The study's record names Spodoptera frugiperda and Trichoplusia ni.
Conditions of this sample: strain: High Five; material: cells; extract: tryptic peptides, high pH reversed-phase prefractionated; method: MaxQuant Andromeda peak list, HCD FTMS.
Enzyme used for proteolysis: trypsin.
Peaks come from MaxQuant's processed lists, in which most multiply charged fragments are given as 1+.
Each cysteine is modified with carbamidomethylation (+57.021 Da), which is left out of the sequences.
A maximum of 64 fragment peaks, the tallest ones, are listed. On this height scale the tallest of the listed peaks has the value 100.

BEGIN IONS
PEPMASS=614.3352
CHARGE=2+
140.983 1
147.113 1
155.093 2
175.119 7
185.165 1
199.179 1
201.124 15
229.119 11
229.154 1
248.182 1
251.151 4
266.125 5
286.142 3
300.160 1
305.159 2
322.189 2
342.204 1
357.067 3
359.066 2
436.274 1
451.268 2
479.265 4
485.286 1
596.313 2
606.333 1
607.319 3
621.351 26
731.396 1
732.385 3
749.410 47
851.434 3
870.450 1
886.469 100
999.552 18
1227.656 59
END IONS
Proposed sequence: DLIHQWIFR - confident, 99%
Modifications: none
Elemental formula: C59H86N16O13
Calculated mass: 1226.6560 Da
Mass error: -0.1 ppm
Share of listed intensity explained: 92%
Bonds covered: 6 of 8
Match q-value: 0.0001
Source protein: non-specific serine/threonine protein kinase (LOC113492874, A0A7E5VDN2)
Species: Trichoplusia ni
Measured neutral mass: 1226.656 Da
Labelled peaks: {"y1": 175.119, "y2": 322.189, "y4": 621.351, "y5": 749.410, "y6": 886.469, "y7": 999.552, "b2": 229.119, "b3": 342.204, "b4": 479.265, "b5": 607.319, "y2-NH3": 305.159, "y5-NH3": 732.385, "a2": 201.124, "a4": 451.268, "prec": 1227.656, "int. IH": 251.151, "int. HQ": 266.125}